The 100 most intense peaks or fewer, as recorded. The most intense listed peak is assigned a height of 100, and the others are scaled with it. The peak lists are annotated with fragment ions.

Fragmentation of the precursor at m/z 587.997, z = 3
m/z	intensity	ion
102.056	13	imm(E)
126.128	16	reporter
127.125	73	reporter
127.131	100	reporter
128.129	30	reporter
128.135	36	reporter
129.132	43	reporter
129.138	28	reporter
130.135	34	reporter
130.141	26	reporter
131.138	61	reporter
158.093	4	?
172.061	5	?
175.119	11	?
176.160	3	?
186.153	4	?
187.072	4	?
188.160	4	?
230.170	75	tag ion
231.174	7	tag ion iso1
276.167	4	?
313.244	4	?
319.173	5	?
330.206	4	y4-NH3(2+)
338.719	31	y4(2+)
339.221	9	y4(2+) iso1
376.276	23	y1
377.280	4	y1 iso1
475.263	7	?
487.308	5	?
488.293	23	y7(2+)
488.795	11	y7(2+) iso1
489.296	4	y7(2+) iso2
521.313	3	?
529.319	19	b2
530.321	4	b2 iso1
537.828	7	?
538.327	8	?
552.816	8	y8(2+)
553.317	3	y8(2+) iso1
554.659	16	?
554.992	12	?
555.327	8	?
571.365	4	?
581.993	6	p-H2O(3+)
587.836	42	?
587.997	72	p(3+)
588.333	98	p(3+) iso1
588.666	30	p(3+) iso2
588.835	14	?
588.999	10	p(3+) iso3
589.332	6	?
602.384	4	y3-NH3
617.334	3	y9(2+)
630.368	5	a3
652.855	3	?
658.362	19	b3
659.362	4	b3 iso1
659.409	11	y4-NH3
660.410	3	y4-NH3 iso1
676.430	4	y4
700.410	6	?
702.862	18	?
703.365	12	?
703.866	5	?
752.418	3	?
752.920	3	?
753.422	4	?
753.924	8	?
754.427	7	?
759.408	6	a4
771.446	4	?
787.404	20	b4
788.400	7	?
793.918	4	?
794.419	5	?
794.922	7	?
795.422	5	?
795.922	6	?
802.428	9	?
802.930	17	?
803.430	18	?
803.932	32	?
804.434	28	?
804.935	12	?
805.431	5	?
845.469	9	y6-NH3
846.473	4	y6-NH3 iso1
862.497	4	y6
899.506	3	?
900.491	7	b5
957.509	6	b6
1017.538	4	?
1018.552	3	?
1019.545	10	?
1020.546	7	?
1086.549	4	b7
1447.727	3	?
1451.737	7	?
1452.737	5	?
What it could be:
#1 (tmt)-AK(succ)EELGEGSRK(tmt) (0.90)
Calculated monoisotopic mass: 1760.9674 Da
Intensity explained: 69%
Backbone bonds with an ion: 7 of 10
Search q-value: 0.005
Source protein: Trimeric intracellular cation channel type A (Tmem38a, Q3TMP8)
Taxon: Mus musculus
Measured neutral mass: 1760.969 Da
Order not fixed by the main ion series: A1-K2, G8-R10

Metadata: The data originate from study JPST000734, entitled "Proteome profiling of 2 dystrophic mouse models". The sample was prepared from Mus musculus. The sample: strain: C57BL/6 background; material: tibialis anterior muscle; health: mixed: healthy and Duchenne muscular dystrophy models; time: 16 weeks of age; multiplexed genotypes: wild type, mdx, mdx52 (3 mice each); fraction: IEF fraction 50. The protease here was trypsin. Spectra were acquired by HCD fragmentation; the instrument was Q Exactive.